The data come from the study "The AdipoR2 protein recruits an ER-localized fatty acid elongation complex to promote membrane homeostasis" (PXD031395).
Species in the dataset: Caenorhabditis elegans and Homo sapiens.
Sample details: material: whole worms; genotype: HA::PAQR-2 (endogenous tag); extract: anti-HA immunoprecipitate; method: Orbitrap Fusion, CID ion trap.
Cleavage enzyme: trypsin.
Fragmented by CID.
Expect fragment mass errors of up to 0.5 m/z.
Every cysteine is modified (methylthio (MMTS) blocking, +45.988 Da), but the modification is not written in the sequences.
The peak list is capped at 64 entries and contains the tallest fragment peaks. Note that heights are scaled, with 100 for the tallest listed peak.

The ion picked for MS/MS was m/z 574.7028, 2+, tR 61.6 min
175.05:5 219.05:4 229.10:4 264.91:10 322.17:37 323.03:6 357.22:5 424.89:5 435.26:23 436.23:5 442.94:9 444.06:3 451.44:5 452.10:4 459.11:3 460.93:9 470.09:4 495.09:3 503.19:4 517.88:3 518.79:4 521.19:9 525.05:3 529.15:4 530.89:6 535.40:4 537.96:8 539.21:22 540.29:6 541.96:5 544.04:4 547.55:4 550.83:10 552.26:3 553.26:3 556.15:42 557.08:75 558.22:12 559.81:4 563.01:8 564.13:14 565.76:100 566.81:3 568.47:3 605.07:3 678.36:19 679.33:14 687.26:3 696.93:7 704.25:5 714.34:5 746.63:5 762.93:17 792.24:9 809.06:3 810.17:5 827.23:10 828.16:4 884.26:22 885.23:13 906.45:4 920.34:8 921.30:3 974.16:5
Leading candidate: CDGCNEIFR
Conf.: 0.99
Error: -0.7 ppm
Bonds covered: 5 of 8
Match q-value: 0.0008
Organism: Caenorhabditis elegans
Observed mass: 1147.391 Da
Residues whose order the peaks leave open: C1-D2, G3-C4, I7-F8
Interpreted peaks:
y1: 175.05
b2: 264.91
y2 or b3: 322.17
y3: 435.26
y3 isotope: 436.23
a5: 557.08
y4: 564.13
precursor-H2O++: 565.76
y5: 678.36
b7 or y6: 827.23
y7: 884.26
y7 isotope: 885.23
b8: 974.16